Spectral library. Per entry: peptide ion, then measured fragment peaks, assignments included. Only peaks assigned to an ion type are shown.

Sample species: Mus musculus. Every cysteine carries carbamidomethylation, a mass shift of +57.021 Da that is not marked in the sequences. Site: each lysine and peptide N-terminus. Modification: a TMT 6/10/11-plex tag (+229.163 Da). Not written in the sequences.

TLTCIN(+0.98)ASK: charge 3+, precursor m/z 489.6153
133.043 [49] C(cam) immonium
159.077 [13] internal AS
187.072 [4] internal N(+0.98)A
201.124 [52] internal IN(+0.98)-CO
229.119 [13] internal IN(+0.98)
230.171 [77] tag ion
303.224 [6] a1+
331.219 [52] b1+
376.277 [66] y1+
389.150 [4] internal CIN(+0.98)
416.308 [11] a2+
426.292 [4] b2-H2O+
444.303 [67] b2+
463.309 [100] y2+
516.335 [5] y3-H2O+
517.357 [11] a3+
527.340 [65] b3-H2O+
534.346 [67] y3+
545.351 [77] b3+
631.363 [12] y4-H2O+
649.374 [69] y4+
677.387 [46] a4+
687.372 [12] b4-H2O+
705.382 [65] b4+
762.458 [6] y5+
933.494 [10] b6+
Estimated probability: 99%

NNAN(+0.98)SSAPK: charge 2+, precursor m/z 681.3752
230.171 [100] tag ion
316.200 [4] y4++
316.219 [10] a1+
344.214 [22] b1+
376.277 [22] y1+
430.262 [10] a2+
458.257 [22] b2+
473.329 [98] y2+
501.300 [9] a3+
529.294 [10] b3+
544.367 [14] y3+
627.295 [7] b4-NH3+
631.400 [9] y4+
644.322 [48] b4+
672.370 [3] precursor-H2O++
672.864 [9] precursor-NH3++
703.357 [4] a5+
718.432 [25] y5+
731.354 [16] b5+
790.391 [13] a6+
800.376 [11] b6-H2O+
801.367 [5] b6-NH3+
818.386 [34] b6+
833.459 [7] y6+
861.429 [14] a7+
871.413 [7] b7-H2O+
872.403 [4] b7-NH3+
889.424 [27] b7+
904.496 [5] y7+
1018.539 [4] y8+
Estimated probability: 99%

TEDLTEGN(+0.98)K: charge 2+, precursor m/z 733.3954
230.171 [100] tag ion
303.224 [6] a1+
331.219 [10] b1+
359.250 [2] y1-NH3+
376.277 [75] y1+
432.266 [5] a2+
460.262 [10] b2+
474.277 [2] y2-NH3+
491.304 [9] y2+
548.326 [15] y3+
575.289 [54] b3+
660.378 [2] a4+
677.369 [6] y4+
688.374 [10] b4+
724.387 [2] precursor-H2O++
761.427 [3] a5+
771.410 [3] b5-H2O+
778.417 [10] y5+
789.421 [7] b5+
890.467 [2] a6+
891.503 [9] y6+
900.454 [2] b6-H2O+
918.463 [6] b6+
975.489 [2] b7+
1006.527 [3] y7+
1090.513 [12] b8+
1135.571 [3] y8+
Estimated probability: 99%

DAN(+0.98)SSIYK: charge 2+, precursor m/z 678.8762
136.076 [7] Y immonium
230.171 [100] tag ion
345.198 [23] b1+
370.229 [7] y4++
376.276 [29] y1+
388.241 [8] a2+
416.235 [7] b2+
531.262 [37] b3+
539.341 [20] y2+
590.300 [3] a4+
618.293 [11] b4+
652.427 [5] y3+
687.316 [10] b5-H2O+
705.327 [31] b5+
739.457 [5] y4+
790.418 [9] a6+
800.401 [4] b6-H2O+
818.412 [11] b6+
826.490 [12] y5+
981.477 [5] b7+
1012.556 [6] y7+
Estimated probability: 99%